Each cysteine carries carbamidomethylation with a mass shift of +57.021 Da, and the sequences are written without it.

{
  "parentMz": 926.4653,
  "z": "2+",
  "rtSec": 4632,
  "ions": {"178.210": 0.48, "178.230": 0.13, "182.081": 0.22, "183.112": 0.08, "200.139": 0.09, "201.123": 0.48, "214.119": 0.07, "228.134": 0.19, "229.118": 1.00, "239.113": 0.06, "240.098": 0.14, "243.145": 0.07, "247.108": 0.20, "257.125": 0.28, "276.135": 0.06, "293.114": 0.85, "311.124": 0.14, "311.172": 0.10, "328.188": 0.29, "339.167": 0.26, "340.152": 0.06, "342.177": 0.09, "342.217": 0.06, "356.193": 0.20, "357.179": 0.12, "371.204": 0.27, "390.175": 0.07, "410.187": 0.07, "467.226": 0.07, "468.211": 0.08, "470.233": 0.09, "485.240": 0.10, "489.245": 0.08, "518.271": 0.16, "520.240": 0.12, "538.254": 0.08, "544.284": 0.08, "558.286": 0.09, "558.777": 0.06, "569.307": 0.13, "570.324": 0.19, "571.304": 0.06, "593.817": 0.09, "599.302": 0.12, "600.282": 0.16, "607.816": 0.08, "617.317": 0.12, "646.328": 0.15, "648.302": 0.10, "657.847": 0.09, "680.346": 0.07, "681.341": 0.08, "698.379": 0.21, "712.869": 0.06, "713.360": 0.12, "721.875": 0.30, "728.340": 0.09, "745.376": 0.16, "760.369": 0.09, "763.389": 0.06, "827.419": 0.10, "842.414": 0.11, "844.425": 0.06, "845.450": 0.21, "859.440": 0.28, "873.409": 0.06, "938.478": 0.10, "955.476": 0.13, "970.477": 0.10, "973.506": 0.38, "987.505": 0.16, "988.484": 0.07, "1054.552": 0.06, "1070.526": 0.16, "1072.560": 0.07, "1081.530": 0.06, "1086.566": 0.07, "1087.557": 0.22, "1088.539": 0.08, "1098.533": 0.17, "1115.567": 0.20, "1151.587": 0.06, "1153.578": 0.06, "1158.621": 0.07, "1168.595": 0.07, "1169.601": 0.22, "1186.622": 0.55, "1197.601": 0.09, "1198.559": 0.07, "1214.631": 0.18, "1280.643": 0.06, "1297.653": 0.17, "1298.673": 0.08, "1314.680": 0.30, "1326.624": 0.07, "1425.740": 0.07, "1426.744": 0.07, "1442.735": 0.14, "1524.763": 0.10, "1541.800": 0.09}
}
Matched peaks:
- 182.081: y1 +Y
- 311.124: y2 +E
- 410.187: y3 +V
- 538.254: y4 +Q
- 1524.763: y11
- 229.118: b2 +DL
- 328.188: b3 +V
- 570.324: b4 +K(gg)
- 698.379: b5 +Q
- 845.450: b6 +F
- 973.506: b7 +Q
- 1087.557: b8 +N
- 544.284: b8^2
- 1186.622: b9 +V
- 593.817: b9^2
- 1314.680: b10 +Q
- 657.847: b10^2
- 1442.735: b11 +Q
- 721.875: b11^2
- 1541.800: b12 +V
- 293.114: y2-H2O
- 520.240: y4-H2O
- 648.302: y5-H2O
- 1070.526: b8-NH3
- 1168.595: b9-H2O
- 1169.601: b9-NH3
- 1297.653: b10-NH3
- 712.869: b11-H2O^2
- 713.360: b11-NH3^2
- 827.419: b13-NH3^2
- 201.123: a2
- 1158.621: a9
- 200.139: internal-VQ-CO
- 214.119: internal-NV
- 228.134: internal-VQ
- 257.125: internal-QQ
- 276.135: internal-QF
- 339.167: internal-QVE-H2O
- 342.177: internal-QNV
- 356.193: internal-VQQ
- 357.179: internal-QVE
- 371.204: internal-K(gg)Q
- 390.175: internal-FQN
- 470.233: internal-QNVQ
- 489.245: internal-FQNV
- 518.271: internal-K(gg)QF
- 646.328: internal-K(gg)QFQ
Suggested sequence: DLVK(gg)QFQNVQQVEY
Estimated probability: 99%
PTMs: a diglycine remnant of ubiquitin on K4; Precursor error: -0.1 ppm; Explained intensity: 63%; Backbone bonds with an ion: 12 of 13; Species: Homo sapiens; Peptide ends: one end was not made by the enzyme

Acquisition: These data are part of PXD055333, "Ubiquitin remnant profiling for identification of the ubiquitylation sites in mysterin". Sample organism: Homo sapiens. Conditions of this sample: strain: HEK293T; material: cells; genotype: mysterin RZ finger mutant (H4509A) overexpression; extract: K-ε-GG ubiquitin remnant peptide enrichment. For digestion, trypsin was used. Fragmentation was carried out by HCD, with Orbitrap Fusion Lumos as the instrument.